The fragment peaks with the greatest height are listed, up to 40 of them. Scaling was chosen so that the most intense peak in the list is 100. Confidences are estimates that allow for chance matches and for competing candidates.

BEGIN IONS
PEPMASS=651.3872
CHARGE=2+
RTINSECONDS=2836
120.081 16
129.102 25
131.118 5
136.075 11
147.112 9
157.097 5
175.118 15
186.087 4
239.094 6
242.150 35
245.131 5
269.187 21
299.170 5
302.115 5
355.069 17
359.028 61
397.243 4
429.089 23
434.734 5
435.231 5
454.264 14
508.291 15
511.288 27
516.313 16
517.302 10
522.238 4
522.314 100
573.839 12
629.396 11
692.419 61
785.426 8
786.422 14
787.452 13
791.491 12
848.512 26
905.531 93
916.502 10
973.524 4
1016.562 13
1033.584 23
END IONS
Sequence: [+42.0106]-ILQGGVGIPHIR (0.99)
Modifications: acetylation on the N-terminus
Error: -1.3 ppm
Matched intensity: 66%
Bond coverage: 8 of 11
Source protein: Casein kinase I isoform alpha (CSNK1A1, P48729)
Taxon: Homo sapiens
Stretches of unproven order: G7-I8, P9-I11
Annotated peaks: 522.31 is y4+, 905.53 is y9+, 692.42 is y6+, 242.15 is int. LQ, 511.29 is b5+, 848.51 is y8+, 129.10 is int. GV-CO, 1033.58 is y10+, 269.19 is b2+, 175.12 is y1+, 454.26 is b4+, 1016.56 is y10-NH3+, 791.49 is y7+, 573.84 is y11++, 517.30 is y10++, 157.10 is int. GV, 299.17 is int. LQG, 397.24 is b3+, 186.09 is int. QG

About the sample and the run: Organism(s): Homo sapiens. The proteins underwent trypsin digestion. Tandem mass spectra were obtained by HCD.